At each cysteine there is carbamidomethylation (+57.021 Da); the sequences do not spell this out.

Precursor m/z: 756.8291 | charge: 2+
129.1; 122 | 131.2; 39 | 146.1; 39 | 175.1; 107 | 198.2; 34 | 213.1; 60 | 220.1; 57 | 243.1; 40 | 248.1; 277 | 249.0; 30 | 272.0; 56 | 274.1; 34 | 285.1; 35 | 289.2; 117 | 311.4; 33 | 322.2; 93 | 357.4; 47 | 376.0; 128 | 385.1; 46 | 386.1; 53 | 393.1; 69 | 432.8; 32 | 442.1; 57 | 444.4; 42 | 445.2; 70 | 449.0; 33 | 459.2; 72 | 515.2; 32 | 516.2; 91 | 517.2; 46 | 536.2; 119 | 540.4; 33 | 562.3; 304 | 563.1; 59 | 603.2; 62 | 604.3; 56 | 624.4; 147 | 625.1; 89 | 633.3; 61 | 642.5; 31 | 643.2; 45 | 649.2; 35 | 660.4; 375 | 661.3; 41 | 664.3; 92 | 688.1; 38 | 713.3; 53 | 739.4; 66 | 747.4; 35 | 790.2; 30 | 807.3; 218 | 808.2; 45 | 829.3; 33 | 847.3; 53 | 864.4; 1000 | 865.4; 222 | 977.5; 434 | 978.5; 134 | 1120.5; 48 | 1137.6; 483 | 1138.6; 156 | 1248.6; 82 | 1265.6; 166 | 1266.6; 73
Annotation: 175.1 (y1 +R) | 322.2 (y2 +F) | 459.2 (y3 +H) | 516.2 (y4 +G) | 603.2 (y5 +S) | 660.4 (y6 +G) | 807.3 (y7 +F) | 864.4 (y8 +G) | 432.8 (y8(2+)) | 977.5 (y9 +L) | 1137.6 (y10 +C) | 1265.6 (y11 +Q) | 633.3 (y11(2+)) | 713.3 (y12(2+) +C) | 248.1 (b2 +SC) | 376.0 (b3 +Q) | 536.2 (b4 +C) | 649.2 (b5 +L) | 642.5 (y6-H2O) | 643.2 (y6-NH3) | 847.3 (y8-NH3) | 1120.5 (y10-NH3) | 1248.6 (y11-NH3) | 624.4 (y11-H2O(2+)) | 220.1 (a2) | 661.3 (y6+i) | 808.2 (y7+i) | 865.4 (y8+i) | 978.5 (y9+i) | 1138.6 (y10+i) | 1266.6 (y11+i)
Top candidate: SCQCLGFGSGHFR
Certainty: very high, 99%
Chemical formula: C63H93N21O19S2
Calculated monoisotopic mass: 1511.6398 Da
Error: +2.5 ppm
Matched intensity: 72%
Backbone bonds with an ion: 12 of 12

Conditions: This sample is of Sus scrofa domesticus origin. Recorded for this sample: strain: Duroc; material: seminal plasma extracellular vesicles; method: nano-LC C18, Orbitrap Fusion Lumos, positive mode, data-dependent acquisition. Digestion enzyme: trypsin. Fragmentation | HCD. Low-resolution MS/MS; allow 0.5 m/z on fragment masses.